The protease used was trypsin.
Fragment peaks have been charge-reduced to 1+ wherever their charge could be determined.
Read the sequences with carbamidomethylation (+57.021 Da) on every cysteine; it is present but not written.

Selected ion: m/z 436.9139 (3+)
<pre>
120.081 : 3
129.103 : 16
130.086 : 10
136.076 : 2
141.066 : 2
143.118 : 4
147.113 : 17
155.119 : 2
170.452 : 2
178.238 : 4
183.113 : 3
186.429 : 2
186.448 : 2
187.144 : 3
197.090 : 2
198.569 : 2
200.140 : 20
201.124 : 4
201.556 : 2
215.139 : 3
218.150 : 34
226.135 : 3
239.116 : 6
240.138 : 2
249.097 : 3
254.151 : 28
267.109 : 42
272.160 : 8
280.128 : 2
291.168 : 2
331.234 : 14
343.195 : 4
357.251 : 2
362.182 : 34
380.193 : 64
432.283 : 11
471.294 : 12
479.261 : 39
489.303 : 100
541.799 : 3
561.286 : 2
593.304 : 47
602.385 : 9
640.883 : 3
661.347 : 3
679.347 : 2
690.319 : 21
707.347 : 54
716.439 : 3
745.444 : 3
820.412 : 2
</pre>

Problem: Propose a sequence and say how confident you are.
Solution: HELVNNLGTIAK, very high

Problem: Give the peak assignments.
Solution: 489.303: y5, 380.193: b3, 707.347: b6, 593.304: b5, 267.109: b2, 479.261: b4, 362.182: b3-H2O, 218.150: y2, 254.151: int LGT-H2O, 690.319: b6-NH3, 200.140: y2-H2O, 147.113: y1, 129.103: y1-H2O, 331.234: y3, 471.294: y5-H2O, 432.283: y4, 130.086: y1-NH3, 602.385: y6, 272.160: int LGT, 239.116: a2, 201.124: y2-NH3, 343.195: int GTIA, 187.144: int TI-CO, 215.139: int TI, 249.097: b2-H2O, 240.138: b4(2+)

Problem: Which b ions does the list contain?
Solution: b2, b3, b4, b5 and b6.